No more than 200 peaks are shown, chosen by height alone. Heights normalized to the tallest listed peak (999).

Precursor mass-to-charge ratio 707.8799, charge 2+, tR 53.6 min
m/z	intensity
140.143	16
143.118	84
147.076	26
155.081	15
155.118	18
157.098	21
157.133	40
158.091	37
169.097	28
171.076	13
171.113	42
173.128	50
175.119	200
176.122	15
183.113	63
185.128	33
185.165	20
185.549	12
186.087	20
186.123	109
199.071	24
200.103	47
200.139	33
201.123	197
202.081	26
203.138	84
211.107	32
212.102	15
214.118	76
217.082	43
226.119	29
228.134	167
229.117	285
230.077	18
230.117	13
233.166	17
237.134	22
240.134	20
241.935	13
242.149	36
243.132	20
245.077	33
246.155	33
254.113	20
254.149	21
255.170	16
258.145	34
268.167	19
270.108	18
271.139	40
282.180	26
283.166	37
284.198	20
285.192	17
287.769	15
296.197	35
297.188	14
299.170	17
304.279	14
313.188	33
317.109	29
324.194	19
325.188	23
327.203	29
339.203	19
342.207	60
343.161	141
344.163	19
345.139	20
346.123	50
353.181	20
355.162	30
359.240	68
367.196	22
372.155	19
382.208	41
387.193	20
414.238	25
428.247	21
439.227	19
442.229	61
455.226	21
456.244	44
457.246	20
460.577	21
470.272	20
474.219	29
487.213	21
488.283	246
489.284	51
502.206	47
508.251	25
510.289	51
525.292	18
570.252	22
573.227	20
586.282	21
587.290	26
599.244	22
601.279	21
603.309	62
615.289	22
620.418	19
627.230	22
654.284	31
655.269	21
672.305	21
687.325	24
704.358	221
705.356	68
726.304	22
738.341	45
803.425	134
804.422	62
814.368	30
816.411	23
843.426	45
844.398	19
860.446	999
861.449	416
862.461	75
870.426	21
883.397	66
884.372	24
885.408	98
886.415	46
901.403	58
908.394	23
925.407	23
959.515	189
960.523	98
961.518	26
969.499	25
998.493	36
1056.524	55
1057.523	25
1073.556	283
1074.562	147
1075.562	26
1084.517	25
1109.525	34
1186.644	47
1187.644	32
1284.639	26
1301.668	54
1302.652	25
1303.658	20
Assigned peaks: [(157.098, "internal-VG"), (157.133, "internal-IA-CO"), (158.091, "y1-NH3"), (175.119, "y1"), (176.122, "y1 iso1"), (185.128, "internal-IA"), (186.123, "internal-NV-CO"), (199.071, "internal-TD-H2O"), (200.139, "internal-IN-CO"), (201.123, "a2"), (211.107, "b2-H2O"), (214.118, "internal-NV"), (217.082, "internal-TD"), (228.134, "internal-IN"), (229.117, "b2"), (240.134, "internal-GVT-H2O"), (243.132, "internal-EI"), (245.077, "internal-DE"), (246.155, "y2"), (258.145, "internal-GVT"), (271.139, "internal-NVG"), (324.194, "b3-H2O"), (327.203, "internal-INV"), (343.161, "internal-DIN"), (344.163, "internal-DIN iso1"), (346.123, "internal-TDE"), (359.240, "y3"), (428.247, "a4"), (442.229, "internal-DINV"), (456.244, "b4"), (457.246, "b4 iso1"), (470.272, "y4-H2O"), (488.283, "y4"), (489.284, "y4 iso1"), (586.282, "y5-NH3"), (603.309, "y5"), (687.325, "y6-NH3"), (704.358, "y6"), (705.356, "y6 iso1"), (803.425, "y7"), (804.422, "y7 iso1"), (843.426, "y8-NH3"), (860.446, "y8"), (861.449, "y8 iso1"), (959.515, "y9"), (960.523, "y9 iso1"), (961.518, "y9 iso2"), (1056.524, "b10"), (1057.523, "b10 iso1"), (1073.556, "y10"), (1074.562, "y10 iso1"), (1075.562, "y10 iso2"), (1186.644, "y11"), (1187.644, "y11 iso1"), (1284.639, "y12-NH3"), (1301.668, "y12")]
Ranking:
  IDINVGVTDEIAR 0.99
Mods: none; Formula: C60H103N17O22; Precursor error: -0.8 ppm; Intensity explained: 67%; Species: Madurella mycetomatis; Specificity: one end was not made by the enzyme

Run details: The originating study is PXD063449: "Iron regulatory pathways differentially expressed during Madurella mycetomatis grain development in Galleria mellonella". Organism: Madurella mycetomatis. The protein sample was treated with trypsin for digestion. The peptide ions were fragmented by HCD; the mass spectrometer was Q Exactive.